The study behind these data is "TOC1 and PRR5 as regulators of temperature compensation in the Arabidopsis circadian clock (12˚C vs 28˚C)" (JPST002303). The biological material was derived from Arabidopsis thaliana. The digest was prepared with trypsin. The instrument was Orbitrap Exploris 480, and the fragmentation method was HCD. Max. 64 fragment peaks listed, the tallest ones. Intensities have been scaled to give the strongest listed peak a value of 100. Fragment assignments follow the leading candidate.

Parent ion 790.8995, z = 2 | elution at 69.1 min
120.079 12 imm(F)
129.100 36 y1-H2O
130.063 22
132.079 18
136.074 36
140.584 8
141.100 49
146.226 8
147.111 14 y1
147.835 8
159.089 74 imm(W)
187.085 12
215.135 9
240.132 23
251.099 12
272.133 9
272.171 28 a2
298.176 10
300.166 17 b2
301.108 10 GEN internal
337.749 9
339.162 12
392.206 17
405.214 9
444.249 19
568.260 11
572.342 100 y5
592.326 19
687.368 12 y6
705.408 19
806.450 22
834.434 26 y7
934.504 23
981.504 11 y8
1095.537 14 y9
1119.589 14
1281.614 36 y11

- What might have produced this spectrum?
  1) LWGENFFDPATRK - very strong

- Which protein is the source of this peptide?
  Elongation factor 2 (LOS1, Q9ASR1), residues 244 to 256.

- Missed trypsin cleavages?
  The chain stayed uncut after R12, which makes 1.

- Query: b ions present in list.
  b2.